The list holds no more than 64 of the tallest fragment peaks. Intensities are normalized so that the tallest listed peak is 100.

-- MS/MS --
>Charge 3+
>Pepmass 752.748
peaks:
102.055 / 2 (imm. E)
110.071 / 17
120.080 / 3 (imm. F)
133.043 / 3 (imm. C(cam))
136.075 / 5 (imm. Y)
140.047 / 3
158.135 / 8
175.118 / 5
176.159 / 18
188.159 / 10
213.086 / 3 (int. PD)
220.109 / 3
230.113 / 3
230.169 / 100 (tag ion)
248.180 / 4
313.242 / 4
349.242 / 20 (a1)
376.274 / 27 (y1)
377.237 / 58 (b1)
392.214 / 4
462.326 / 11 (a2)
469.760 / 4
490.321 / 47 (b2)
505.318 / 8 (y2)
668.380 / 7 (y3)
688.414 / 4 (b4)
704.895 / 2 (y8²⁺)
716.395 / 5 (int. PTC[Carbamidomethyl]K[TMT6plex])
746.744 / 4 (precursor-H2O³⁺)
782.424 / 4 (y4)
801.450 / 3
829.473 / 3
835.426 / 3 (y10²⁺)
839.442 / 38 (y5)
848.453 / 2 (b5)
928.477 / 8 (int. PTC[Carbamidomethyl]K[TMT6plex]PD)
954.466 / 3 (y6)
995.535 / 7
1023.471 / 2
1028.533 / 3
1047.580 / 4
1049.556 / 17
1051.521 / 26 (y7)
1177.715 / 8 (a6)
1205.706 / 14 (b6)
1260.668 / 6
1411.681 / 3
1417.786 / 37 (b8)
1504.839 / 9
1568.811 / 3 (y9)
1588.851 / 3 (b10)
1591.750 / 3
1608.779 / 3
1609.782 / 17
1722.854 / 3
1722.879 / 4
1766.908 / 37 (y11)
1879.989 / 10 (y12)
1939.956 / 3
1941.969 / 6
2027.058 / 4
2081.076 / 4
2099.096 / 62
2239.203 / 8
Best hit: [TMT6plex]-FLPTC[Carbamidomethyl]K[TMT6plex]PDGNYEK[TMT6plex] (very strong)
Modified residues: a TMT 6/10/11-plex tag on the N-terminus, carbamidomethylation on C5, a TMT 6/10/11-plex tag on K6 and a TMT 6/10/11-plex tag on K13 | Molecular formula: C94[13C]12H165N20[15N]3O28S | Calculated mass: 2255.2229 Da | Bonds covered: 12 of 12 | Source protein: Thyroglobulin type-1 domain-containing protein (NEMVEDRAFT_v1g113598, A7SCV6) | Location: 144-156 | Taxon: Nematostella vectensis | Measured neutral mass: 2255.222 Da

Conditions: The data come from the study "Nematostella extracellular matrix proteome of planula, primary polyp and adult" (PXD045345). Organism of origin: Nematostella vectensis. Conditions of this sample: material: decellularized mesoglea (extracellular matrix). The protein sample was treated with trypsin for digestion. Tandem mass spectra were obtained on Q Exactive.